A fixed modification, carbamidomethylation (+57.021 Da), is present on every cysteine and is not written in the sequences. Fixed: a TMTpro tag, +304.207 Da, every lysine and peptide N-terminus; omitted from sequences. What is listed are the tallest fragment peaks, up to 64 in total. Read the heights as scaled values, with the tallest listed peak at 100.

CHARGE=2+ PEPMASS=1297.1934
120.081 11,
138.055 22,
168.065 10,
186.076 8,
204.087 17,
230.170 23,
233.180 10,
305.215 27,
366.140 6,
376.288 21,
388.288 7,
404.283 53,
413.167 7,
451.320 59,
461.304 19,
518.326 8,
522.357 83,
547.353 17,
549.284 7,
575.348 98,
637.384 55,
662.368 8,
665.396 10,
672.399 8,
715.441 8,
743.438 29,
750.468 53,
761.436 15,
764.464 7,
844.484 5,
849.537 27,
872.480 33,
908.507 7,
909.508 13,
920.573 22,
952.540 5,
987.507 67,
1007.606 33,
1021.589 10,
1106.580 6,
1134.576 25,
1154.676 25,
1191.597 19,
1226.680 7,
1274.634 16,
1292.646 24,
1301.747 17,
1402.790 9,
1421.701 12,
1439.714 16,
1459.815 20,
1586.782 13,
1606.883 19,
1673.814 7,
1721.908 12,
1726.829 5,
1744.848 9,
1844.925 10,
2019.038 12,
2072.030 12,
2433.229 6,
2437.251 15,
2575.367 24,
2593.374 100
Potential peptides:
- VGNPAEDFGTFFSAVIDAK 0.99
PTMs: only the fixed ones | Chemical formula: C107[13C]14H183N23[15N]4O35 | Mass error: +0.1 ppm | Matched intensity: 82% | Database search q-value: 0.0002 | Measured neutral mass: 2592.372 Da | Residues whose order the peaks leave open: none
Fragment annotation:
* 451.320 = y1
* 522.357 = y2
* 637.384 = y3
* 750.468 = y4
* 849.537 = y5
* 920.573 = y6
* 1007.606 = y7
* 1154.676 = y8
* 1301.747 = y9
* 1402.790 = y10
* 1459.815 = y11
* 1606.883 = y12
* 1721.908 = y13
* 2019.038 = y16
* 404.283 = b1
* 461.304 = b2
* 575.348 = b3
* 672.399 = b4
* 743.438 = b5
* 872.480 = b6
* 987.507 = b7
* 1134.576 = b8
* 1191.597 = b9
* 1292.646 = b10
* 1439.714 = b11
* 1586.782 = b12
* 1673.814 = b13
* 1744.848 = b14
* 2072.030 = b17
* 1274.634 = b10-H2O
* 1421.701 = b11-H2O
* 1726.829 = b14-H2O
* 376.288 = a1
* 547.353 = a3
* 715.441 = a5
* 844.484 = a6
* 1106.580 = a8
* 2593.374 = prec
* 413.167 = internal-PAED
* 120.081 = F immonium
* 305.215 = intact tag

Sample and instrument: Organism of origin: Rattus norvegicus. Conditions of this sample: material: hippocampus; time: young adult (8 weeks old at start); tmt mix: ethanol gavage and water gavage rats; fraction: 10. Proteolytic enzyme: trypsin. Spectrometer: Q Exactive HF.